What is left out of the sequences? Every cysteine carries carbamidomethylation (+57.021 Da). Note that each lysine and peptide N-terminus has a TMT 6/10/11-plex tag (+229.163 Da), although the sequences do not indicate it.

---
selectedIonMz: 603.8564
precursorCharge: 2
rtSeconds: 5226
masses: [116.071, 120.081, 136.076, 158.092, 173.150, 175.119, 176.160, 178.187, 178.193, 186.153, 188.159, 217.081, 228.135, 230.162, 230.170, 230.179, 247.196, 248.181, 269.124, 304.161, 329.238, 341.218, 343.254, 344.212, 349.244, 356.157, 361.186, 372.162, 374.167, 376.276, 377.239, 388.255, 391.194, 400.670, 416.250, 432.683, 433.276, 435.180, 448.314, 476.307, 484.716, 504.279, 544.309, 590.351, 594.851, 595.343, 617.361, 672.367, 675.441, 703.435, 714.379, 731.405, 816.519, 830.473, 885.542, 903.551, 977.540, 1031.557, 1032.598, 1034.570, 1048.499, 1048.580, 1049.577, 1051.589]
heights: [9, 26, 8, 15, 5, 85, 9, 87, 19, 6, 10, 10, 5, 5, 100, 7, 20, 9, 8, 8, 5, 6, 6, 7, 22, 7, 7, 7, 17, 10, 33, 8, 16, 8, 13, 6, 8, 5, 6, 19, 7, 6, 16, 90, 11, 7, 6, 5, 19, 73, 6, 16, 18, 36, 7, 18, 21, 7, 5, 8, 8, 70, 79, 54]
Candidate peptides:
- FVNLISER: confident
Mods: only the fixed ones
Chemical formula: C52[13C]4H92N13[15N]O15
Cleavages seen: 7 of 7
Protein: Ribosomal biogenesis protein LAS1L (LAS1L, Q9Y4W2)
Taxon: Homo sapiens
Observed mass: 1205.698 Da
Order not fixed by the main ion series: none
Ions assigned:
ion	m/z
y1	175.119
y2	304.161
y3	391.194
y4	504.279
y5	617.361
y6	731.405
y7	830.473
b1	377.239
b2	476.307
b3	590.351
b4	703.435
b5	816.519
b6	903.551
b7	1032.598
y1-17	158.092
y3-17	374.167
y6-17	714.379
b6-18	885.542
a1	349.244
a2	448.314
a4	675.441
precursor-18^2	594.851
precursor-17^2	595.343
int. SE	217.081
int. NL	228.135
int. NLI	341.218
immonium F	120.081
tag ion	230.170

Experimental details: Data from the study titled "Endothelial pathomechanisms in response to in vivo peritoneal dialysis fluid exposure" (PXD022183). The sample originates from Homo sapiens. Proteolysis was carried out with trypsin. The fragmentation method was HCD, and the measurements were made on Q Exactive.